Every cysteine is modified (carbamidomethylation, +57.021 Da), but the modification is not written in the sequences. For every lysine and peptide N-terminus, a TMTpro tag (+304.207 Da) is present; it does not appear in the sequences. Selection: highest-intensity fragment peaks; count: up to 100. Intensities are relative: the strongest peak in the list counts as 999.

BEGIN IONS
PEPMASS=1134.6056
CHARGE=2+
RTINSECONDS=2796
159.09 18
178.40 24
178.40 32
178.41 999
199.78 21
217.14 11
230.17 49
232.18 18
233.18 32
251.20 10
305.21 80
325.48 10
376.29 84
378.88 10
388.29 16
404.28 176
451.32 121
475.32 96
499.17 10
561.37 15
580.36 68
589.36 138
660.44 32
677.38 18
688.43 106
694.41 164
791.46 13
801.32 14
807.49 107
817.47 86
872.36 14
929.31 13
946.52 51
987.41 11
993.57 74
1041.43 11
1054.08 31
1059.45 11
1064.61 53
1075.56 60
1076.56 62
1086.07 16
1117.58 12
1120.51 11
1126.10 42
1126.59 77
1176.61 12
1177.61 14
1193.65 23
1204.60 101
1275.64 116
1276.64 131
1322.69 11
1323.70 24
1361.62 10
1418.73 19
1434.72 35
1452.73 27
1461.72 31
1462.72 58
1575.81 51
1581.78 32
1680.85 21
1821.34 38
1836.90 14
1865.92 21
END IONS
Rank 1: VANVEEEEAWINEK (secure)
Modified residues: only the fixed ones; Precursor error: +1.6 ppm; Share of listed intensity explained: 55%; Order not shown by the fragments: none
Peaks accounted for:
159.09,imm(W)
305.21,cleaved tag
376.29,a1
404.28,b1
451.32,y1
475.32,b2
561.37,a3
580.36,y2
589.36,b3
660.44,a4
677.38,y3-NH3
688.43,b4
694.41,y3
807.49,y4
817.47,b5
946.52,b6
993.57,y5
1064.61,y6
1075.56,b7
1076.56,b7 iso1
1126.10,p-NH3 2+
1126.59,p-NH3 2+ iso1
1176.61,a8
1177.61,a8 iso1
1193.65,y7
1204.60,b8
1275.64,b9
1276.64,b9 iso1
1322.69,y8
1461.72,b10

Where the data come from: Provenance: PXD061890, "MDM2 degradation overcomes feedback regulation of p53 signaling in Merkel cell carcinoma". Origin (species): Homo sapiens. The protease used was trypsin. Fragmentation was carried out by HCD, with Orbitrap Fusion Lumos as the instrument.